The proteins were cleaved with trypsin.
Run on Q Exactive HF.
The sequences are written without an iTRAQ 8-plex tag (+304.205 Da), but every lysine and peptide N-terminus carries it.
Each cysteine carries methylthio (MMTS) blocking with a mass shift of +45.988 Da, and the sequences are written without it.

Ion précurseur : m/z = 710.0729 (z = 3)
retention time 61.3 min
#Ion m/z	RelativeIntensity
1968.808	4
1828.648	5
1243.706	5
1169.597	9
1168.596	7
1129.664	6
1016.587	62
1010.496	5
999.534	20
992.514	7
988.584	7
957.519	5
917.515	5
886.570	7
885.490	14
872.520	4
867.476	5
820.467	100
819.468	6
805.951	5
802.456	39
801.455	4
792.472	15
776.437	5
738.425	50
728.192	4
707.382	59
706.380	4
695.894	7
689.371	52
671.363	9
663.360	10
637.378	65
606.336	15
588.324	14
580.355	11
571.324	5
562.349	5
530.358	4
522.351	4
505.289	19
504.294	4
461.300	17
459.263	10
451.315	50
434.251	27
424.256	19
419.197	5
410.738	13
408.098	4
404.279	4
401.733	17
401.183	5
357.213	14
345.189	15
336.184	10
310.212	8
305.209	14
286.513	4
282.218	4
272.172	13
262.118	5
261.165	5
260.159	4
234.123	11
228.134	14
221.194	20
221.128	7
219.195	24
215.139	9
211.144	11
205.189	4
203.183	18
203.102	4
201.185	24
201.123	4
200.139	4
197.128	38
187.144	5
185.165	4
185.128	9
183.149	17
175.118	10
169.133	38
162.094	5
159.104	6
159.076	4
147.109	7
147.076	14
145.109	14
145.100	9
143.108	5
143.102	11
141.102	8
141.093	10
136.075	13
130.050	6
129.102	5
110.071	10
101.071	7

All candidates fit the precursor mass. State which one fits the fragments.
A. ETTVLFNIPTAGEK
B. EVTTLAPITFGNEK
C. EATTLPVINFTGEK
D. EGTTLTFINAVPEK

C, namely EATTLPVINFTGEK. Ion types: b and y; matched: 4 for A, 6 for B, 15 for C and 5 for D.

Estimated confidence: firm
Annotation:
ion	m/z
y1	451.315
y2	580.355
y3	637.378
y4	738.425
y5	885.490
y6	999.534
b1	434.251
b2	505.289
b3	606.336
b4	707.382
b5	820.467
b6	917.515
b7	1016.587
b8	1129.664
b9	1243.706
y2-H2O	562.349
y5-H2O	867.476
b3-H2O	588.324
b4-H2O	689.371
b5-H2O	802.456
a5	792.472
a7	988.584
int(TG)	159.076
int(PV-CO)	169.133
int(LP-CO)	183.149
int(TL-CO)	187.144
int(PV)	197.128
int(IN-CO)	200.139
int(TT)	203.102
int(LP)	211.144
int(TL)	215.139
int(IN)	228.134
int(NF-CO)	234.123
int(NF)	262.118
int(LPV)	310.212
int(PVINF)	571.324
whole tag	305.209